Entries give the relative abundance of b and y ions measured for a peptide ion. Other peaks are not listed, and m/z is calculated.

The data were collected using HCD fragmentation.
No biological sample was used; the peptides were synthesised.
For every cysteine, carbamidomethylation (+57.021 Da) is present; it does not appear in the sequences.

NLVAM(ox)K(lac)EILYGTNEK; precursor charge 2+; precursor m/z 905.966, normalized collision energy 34
147.113|28 = y1; 228.134|100 = b2; 276.155|10 = y2; 327.203|77 = b3; 390.198|15 = y3; 398.240|12 = b4; 491.246|19 = y4; 548.267|68 = y5
707.350|11 = y11 2+; 711.331|69 = y6; 824.415|51 = y7; 937.499|31 = y8; 1066.542|29 = y9; 1266.658|36 = y10; 1413.693|11 = y11; 1421.734|28 = b12
1484.730|17 = y12

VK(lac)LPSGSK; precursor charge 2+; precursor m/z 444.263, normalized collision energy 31
147.113|9 = y1; 234.145|3 = y2; 238.129|1 = y5 2+; 291.166|8 = y3; 294.671|1 = y6 2+; 300.192|72 = b2; 371.211|1 = b7 2+; 378.198|9 = y4
394.729|9 = y7 2+; 413.276|14 = b3; 475.251|86 = y5; 510.329|1 = b4; 588.335|100 = y6; 597.361|1 = b5; 654.382|1 = b6; 741.414|1 = b7
788.451|33 = y7

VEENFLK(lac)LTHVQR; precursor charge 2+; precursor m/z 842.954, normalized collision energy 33
175.119|28 = y1; 229.118|40 = b2; 303.178|23 = y2; 358.161|12 = b3; 402.246|24 = y3; 472.204|12 = b4; 477.280|6 = y7 2+; 523.282|2 = b8 2+
533.822|6 = y8 2+; 539.305|35 = y4; 607.356|5 = y9 2+; 619.272|13 = b5; 640.353|66 = y5; 664.378|5 = y10 2+; 728.899|7 = y11 2+; 732.356|4 = b6
753.437|82 = y6; 793.420|3 = y12 2+; 932.472|3 = b7; 953.553|100 = y7; 1066.637|71 = y8; 1213.705|28 = y9; 1283.663|3 = b10; 1327.748|20 = y10
1456.791|14 = y11; 1510.790|7 = b12; 1585.833|3 = y12